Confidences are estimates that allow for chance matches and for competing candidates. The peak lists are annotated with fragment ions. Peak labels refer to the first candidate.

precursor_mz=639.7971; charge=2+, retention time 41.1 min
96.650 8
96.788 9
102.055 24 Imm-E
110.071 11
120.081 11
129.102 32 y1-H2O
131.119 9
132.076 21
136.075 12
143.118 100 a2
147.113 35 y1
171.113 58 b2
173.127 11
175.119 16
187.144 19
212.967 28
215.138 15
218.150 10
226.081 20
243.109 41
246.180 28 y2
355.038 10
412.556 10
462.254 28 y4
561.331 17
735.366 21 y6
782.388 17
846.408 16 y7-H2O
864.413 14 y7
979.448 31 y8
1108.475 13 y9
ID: GLEDEC[+71.0371]VTDVK
Conf.: secure
Mods: propionamide on C6
Formula: C52H87N13O22S
Monoisotopic mass: 1277.5809 Da
Source protein: RNA-directed DNA polymerase (EXOC3L2, A0AAA9RVT1)
Location: 413-423
Taxon: Bos taurus

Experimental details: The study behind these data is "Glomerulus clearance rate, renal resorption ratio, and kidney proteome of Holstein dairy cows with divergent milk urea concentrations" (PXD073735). Source species: Bos taurus. The sample: strain: German Holstein; material: kidney cortex and medulla; medium: total mixed ration, 15% crude protein. Cleaved with trypsin. The peptides were measured on Q Exactive HF.